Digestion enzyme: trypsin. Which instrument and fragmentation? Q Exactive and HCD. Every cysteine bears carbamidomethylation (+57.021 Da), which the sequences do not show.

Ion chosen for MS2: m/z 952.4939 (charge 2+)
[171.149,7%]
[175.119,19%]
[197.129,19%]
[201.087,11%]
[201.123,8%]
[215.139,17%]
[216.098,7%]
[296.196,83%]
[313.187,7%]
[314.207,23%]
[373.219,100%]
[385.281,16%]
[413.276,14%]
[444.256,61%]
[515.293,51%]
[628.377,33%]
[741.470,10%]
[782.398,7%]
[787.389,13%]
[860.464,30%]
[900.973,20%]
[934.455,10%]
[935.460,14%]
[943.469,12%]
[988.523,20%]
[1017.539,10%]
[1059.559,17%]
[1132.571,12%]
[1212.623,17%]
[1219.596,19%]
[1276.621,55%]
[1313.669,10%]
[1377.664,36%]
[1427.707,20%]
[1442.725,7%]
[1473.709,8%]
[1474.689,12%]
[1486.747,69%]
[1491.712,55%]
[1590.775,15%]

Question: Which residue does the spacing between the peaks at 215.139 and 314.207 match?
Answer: The two peaks differ by 99.068; this matches valine (V), residue mass 99.068.

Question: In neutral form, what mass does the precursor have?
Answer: The m/z less the proton mass (1.00728), all multiplied by 2, is 1902.973 Da.

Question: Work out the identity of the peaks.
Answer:
ion	m/z
y1	175.119
y3	373.219
y4	444.256
y5	515.293
y7	741.470
y9	1017.539
y10	1132.571
y11	1219.596
y13	1377.664
y14	1491.712
y15	1590.775
b2	215.139
b3	314.207
b4	413.276
b12	1276.621
y12-CH4SO	1212.623
y13-CH4SO	1313.669
y14-CH4SO	1427.707
y14-H2O	1473.709
y14-NH3	1474.689
b2-H2O	197.129
b3-H2O	296.196
b14-H2O	1442.725
a4	385.281
TV internal	201.123
NT internal	216.098
VVN internal	313.187

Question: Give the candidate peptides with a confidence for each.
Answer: LTVVNTGSDM(+15.99)ELLAAPTR (99%)

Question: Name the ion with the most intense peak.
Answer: Assignment for m/z 373.219: y3, i.e. the last 3 residues (PTR), charge 1+.

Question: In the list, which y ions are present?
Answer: y1, y3, y4, y5, y7, y9, y10, y11, y13, y14 and y15.